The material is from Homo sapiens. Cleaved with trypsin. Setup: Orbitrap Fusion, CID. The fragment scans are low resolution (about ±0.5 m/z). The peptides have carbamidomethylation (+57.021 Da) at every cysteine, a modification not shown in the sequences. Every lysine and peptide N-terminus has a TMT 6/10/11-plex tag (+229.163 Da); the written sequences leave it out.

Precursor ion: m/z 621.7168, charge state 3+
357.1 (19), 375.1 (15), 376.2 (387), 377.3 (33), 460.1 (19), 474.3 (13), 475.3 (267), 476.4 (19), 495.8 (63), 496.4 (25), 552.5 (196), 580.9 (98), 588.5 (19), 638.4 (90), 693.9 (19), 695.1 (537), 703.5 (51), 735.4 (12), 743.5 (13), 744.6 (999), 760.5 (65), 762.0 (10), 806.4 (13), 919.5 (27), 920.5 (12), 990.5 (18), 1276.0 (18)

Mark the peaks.
m/z 376.2: y1 +K
m/z 475.3: y2 +V
m/z 703.5: y4 +DL
m/z 760.5: y5 +G
m/z 735.4: b5
m/z 919.5: b7 +AI
m/z 990.5: b8 +A
m/z 495.8: b8++
m/z 552.5: b9++ +I
m/z 580.9: b10++ +G
m/z 638.4: b11++ +D
m/z 695.1: b12++ +L
m/z 744.6: b13++ +V
m/z 377.3: y1 13C
m/z 476.4: y2 13C
m/z 920.5: b7 13C

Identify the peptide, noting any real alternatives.
TSFIGAIAIGDLVK
Estimated confidence: 0.99
Other possibilities: none close